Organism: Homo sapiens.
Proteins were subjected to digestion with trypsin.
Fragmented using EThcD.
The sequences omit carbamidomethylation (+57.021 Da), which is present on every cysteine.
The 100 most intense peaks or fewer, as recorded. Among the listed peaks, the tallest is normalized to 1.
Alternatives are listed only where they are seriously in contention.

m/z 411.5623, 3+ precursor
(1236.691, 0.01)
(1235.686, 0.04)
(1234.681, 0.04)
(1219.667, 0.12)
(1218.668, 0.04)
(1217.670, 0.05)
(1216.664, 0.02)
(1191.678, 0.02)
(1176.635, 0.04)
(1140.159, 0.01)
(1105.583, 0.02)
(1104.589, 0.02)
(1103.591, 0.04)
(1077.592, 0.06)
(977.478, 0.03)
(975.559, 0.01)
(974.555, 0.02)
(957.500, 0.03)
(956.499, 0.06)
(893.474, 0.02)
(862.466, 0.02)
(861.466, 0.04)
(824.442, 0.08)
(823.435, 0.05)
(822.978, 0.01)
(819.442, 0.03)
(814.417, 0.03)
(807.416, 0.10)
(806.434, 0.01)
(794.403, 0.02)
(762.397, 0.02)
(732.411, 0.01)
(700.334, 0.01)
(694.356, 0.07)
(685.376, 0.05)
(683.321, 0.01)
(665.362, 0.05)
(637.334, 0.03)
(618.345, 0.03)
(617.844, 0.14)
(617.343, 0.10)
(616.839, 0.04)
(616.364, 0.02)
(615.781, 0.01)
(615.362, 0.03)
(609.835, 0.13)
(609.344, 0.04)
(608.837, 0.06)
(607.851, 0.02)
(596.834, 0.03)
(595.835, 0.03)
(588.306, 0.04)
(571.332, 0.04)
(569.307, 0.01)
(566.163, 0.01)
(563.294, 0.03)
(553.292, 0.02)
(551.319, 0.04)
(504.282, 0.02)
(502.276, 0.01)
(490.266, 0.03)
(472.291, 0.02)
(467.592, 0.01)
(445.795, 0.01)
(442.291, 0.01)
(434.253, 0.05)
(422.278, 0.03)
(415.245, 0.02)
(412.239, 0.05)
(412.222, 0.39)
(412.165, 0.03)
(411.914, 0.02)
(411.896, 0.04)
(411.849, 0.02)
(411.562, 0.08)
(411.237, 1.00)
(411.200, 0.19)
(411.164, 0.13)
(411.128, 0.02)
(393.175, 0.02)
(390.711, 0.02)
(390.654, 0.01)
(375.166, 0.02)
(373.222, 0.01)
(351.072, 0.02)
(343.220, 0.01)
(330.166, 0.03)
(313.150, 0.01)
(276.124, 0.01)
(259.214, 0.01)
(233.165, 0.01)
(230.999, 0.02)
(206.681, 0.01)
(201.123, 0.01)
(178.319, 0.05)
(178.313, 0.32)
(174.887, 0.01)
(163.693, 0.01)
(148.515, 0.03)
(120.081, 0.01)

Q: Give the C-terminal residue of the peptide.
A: The residue is lysine (K).

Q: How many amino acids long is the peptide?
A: Peptide length = 10 residues.

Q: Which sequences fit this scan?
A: LFHSLM[+15.9949]VLEK
Confidence in the match: secure, 99%
Other contenders: none

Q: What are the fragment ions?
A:
120.081,imm F
233.165,a2
373.222,z3
411.562,parent+++
411.896,parent+++ iso1
415.245,c3
472.291,z4
502.276,c4
616.839,parent++
732.411,z6
762.397,c6
819.442,z7
861.466,c7
862.466,c7 iso1
956.499,z8
957.500,z8 iso1
974.555,c8
975.559,c8 iso1
1103.591,c9
1104.589,c9 iso1
1105.583,c9 iso2

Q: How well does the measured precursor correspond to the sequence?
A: From the calculated m/z, 411.5618, an error of +1.3 ppm follows.

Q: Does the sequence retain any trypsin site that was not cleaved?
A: It has none.